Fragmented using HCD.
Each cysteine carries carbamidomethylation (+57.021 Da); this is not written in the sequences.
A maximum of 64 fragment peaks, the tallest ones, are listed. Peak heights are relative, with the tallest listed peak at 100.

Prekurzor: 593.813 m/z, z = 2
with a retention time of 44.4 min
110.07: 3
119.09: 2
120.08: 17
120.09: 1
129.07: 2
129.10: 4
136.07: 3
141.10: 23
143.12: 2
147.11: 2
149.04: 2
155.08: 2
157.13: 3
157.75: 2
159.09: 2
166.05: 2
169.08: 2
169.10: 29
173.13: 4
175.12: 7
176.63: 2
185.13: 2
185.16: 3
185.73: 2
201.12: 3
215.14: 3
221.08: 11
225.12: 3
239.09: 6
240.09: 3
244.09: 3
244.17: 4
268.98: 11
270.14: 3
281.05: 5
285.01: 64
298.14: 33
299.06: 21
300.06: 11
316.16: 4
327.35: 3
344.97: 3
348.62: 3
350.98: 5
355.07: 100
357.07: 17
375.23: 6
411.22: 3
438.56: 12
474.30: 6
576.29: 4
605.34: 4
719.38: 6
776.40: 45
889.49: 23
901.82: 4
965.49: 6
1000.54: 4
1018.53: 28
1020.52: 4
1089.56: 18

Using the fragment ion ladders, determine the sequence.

The precursor, m/z 593.813 with charge state 2+, has neutral mass 1185.611 Da.

The y ladder begins at 19.018 (water plus a proton) and is read from the C-terminus:
y1 175.12: +156.10 = R
y3 375.23: +200.11 = a gap that may be L/I + S, or T + V (this step gives no order)
y4 474.30: +99.07 = V
y5 605.34: +131.04 = M
y6 719.38: +114.04 = N
y7 776.40: +57.02 = G
y8 889.49: +113.09 = L/I
y9 1018.53: +129.04 = E
y10 1089.56: +71.03 = A
Going from the last y ion to the whole peptide (MH+): 97.06 = P

b series, reading in from the N-terminus, initial value a proton (1.007):
b2 169.10: +168.09 = a gap that may be A + P (this step gives no order)
b3 298.14: +129.04 = E
b4 411.22: +113.08 = L/I

Putting the steps together: PAELGNMV[200.11 Da]R. This is not a full sequence. Leu and Ile weigh the same, so both are written L.

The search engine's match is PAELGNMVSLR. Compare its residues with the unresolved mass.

200.11 Da is SL, whose residues add up to 200.116.
Peptide mass: 1185.618 Da (calculated).

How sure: high, 99%
Identified fragments: 776.40 -> y7, 298.14 -> b3, 169.10 -> b2, 1018.53 -> y9, 889.49 -> y8, 141.10 -> a2, 1089.56 -> y10, 175.12 -> y1, 474.30 -> y4, 375.23 -> y3, 719.38 -> y6, 605.34 -> y5, 270.14 -> a3, 411.22 -> b4